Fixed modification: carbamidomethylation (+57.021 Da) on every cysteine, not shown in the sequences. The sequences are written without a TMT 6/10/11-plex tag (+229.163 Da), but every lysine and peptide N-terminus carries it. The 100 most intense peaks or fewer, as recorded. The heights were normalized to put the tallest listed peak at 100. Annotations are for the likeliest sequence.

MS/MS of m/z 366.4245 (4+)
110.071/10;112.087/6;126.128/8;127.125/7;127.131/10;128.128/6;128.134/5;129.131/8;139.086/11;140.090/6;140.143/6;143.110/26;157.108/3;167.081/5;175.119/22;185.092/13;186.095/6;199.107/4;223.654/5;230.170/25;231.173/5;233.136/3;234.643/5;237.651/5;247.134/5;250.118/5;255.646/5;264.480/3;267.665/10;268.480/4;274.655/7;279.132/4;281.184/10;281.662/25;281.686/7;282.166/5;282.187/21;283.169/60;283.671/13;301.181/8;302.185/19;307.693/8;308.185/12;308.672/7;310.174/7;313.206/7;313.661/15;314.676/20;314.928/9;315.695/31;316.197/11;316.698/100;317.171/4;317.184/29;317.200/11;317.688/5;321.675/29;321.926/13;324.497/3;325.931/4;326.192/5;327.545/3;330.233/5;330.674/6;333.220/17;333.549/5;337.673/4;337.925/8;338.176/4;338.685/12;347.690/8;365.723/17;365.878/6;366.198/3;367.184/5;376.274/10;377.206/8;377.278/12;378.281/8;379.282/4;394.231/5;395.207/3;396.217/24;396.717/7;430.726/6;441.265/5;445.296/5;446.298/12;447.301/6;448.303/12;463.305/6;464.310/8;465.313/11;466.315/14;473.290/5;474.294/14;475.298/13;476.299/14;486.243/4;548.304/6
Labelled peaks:
110.071  imm(H)
112.087  imm(R-NH3)
126.128  tag reporter
127.125  tag reporter
127.131  tag reporter
128.128  tag reporter
128.134  tag reporter
129.131  tag reporter
157.108  y1-H2O+
175.119  y1+
230.170  tag ion
231.173  tag ion 13C
234.643  y3++
264.480  y6+++
274.655  y4-NH3++
283.169  y4++
283.671  y4++ 13C
313.206  y2-H2O+
338.685  y5-H2O++
347.690  y5++
377.206  b1+
396.217  y6++
396.717  y6++ 13C
430.726  y7-H3PO4++
441.265  b2-CH4SO+
548.304  y4-NH3+
Proposed peptides:
1. M(ox)QS(ph)PEPHRR	0.99
Mods: oxidation on M1 and phosphorylation on S3 | Chemical formula: C54[13C]4H97N19[15N]O20PS | Monoisotopic mass: 1461.6751 Da | Cleavages seen: 6 of 8 | Protein match: Pre-mRNA-splicing factor 38A (prpf38a, Q6DHU4) | Location: 207-215 | Order not shown by the fragments: Q2-S3, H7-R8

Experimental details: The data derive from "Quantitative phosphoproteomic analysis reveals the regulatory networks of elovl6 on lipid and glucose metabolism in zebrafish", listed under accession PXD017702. The biological material was derived from Danio rerio. Sample details: material: liver; extract: IMAC phosphopeptide enrichment; tmt mix: wild type and elovl6 knockout livers. Protease: trypsin. Instrument: Q Exactive Plus (fragmentation by HCD).